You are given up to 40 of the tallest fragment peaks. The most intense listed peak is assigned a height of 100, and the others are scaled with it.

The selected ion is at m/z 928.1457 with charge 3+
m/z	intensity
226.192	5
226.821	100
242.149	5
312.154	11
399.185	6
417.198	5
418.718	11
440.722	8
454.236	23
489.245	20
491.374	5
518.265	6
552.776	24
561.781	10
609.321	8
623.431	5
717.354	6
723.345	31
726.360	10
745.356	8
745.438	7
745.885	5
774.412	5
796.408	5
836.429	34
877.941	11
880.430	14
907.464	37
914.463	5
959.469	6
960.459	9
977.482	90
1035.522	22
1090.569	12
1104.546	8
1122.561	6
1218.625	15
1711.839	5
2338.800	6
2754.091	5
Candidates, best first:
#1 [TMTpro]-SESDLAQSLDTLQLPPGVTMGYR	confident
Explained intensity: 54%
Residues whose order the peaks leave open: S1-D4, L9-L12, P16-G17, V18-R23
Peak labels: int(LQ) 242.149 | int(SLDT) 417.198 | y8 2+ 440.722 | y9 2+ 489.245 | b4 723.345 | y6 726.360 | b5 836.429 | y8 880.430 | b6 907.464 | y9-H2O 959.469 | y9-NH3 960.459 | y9 977.482 | b7 1035.522 | y10 1090.569 | b8-H2O 1104.546 | b8 1122.561 | y11 1218.625

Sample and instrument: Cleavage enzyme: trypsin. Instrument = Orbitrap Fusion Lumos.